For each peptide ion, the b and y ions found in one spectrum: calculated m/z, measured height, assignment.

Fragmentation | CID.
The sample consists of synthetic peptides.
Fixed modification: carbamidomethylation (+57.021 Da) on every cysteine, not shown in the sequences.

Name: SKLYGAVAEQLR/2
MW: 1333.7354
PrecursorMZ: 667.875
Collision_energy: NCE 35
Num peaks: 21
216.134 14 b2
288.203 2 y2
329.218 19 b3
416.262 11 y3
492.282 26 b4
545.304 21 y4
549.303 8 b5
560.311 2 y10++
616.341 49 y5
620.340 20 b6
624.359 8 y11++
715.410 38 y6
719.409 28 b7
786.447 25 y7
790.446 11 b8
843.468 100 y8
919.488 6 b9
1006.532 97 y9
1047.547 3 b10
1119.616 66 y10
1160.631 6 b11

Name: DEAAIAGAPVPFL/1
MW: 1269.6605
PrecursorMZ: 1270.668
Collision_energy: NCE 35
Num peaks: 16
376.223 15 y3
500.235 2 b5
571.272 3 b6
572.344 65 y5
628.294 5 b7
643.381 8 y6
699.331 49 b8
700.403 19 y7
771.440 22 y8
796.384 5 b9
884.524 7 y9
895.452 100 b10
955.561 7 y10
992.505 3 b11
1026.598 17 y11
1139.573 75 b12

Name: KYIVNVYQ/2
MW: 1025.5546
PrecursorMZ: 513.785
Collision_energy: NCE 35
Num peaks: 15
147.076 7 y1
292.166 5 b2
310.140 68 y2
359.218 2 b6++
405.250 23 b3
409.208 20 y3
440.750 9 b7++
504.318 100 b4
523.251 17 y4
618.361 15 b5
622.320 22 y5
717.429 72 b6
735.404 4 y6
880.493 96 b7
898.467 1 y7

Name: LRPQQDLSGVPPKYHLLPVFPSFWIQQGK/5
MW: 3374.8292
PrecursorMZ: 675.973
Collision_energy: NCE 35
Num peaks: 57
287.171 5 y5++
332.193 6 y3
369.698 2 b6++
380.211 16 y6++
426.240 15 b7++
453.745 17 y7++
460.251 26 y4
469.756 7 b8++
472.937 1 b13+++
495.304 2 b4
498.267 2 b9++
545.788 25 y9++
547.801 44 b10++
573.336 43 y5
599.666 2 y15+++
610.672 11 b16+++
619.322 8 y10++
623.362 5 b5
644.854 7 b12++
648.367 30 b17+++
654.021 5 y16+++
696.719 3 y17+++
708.902 12 b13++
713.741 12 b19+++
717.382 5 y12++
738.389 5 b6
759.415 44 y6
761.421 12 y19+++
762.763 100 b20+++
773.924 3 y13++
790.433 2 b14++
794.444 9 y20+++
795.114 8 b21+++
813.451 2 y21+++
824.125 45 b22+++
830.466 6 y14++
842.462 6 y22+++
851.473 6 b7
858.963 5 b15++
873.148 72 b23+++
880.156 2 y23+++
898.996 3 y15++
906.483 10 y7
915.505 2 b16++
918.499 1 y24+++
935.174 57 b24+++
938.505 2 b8
972.047 11 b17++
972.869 14 b25+++
993.515 2 y8
995.527 3 b9
1003.871 2 y26+++
1077.249 2 b28+++
1090.568 2 y9
1094.595 12 b10
1143.641 1 b20++
1192.168 5 b21++

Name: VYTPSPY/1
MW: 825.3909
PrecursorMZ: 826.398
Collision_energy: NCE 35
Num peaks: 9
279.134 53 y2
364.187 5 b3
366.166 6 y3
461.239 3 b4
463.219 100 y4
548.271 20 b5
564.266 23 y5
645.324 2 b6
727.330 1 y6

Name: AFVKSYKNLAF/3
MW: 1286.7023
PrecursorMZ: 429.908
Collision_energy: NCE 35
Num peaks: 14
166.086 34 y1
219.113 15 b2
237.123 2 y2
318.181 5 b3
412.737 1 b7++
446.276 1 b4
485.771 4 y8++
526.300 8 b9++
533.308 1 b5
535.306 70 y9++
561.819 100 b10++
608.840 6 y10++
696.372 11 b6
842.441 1 y7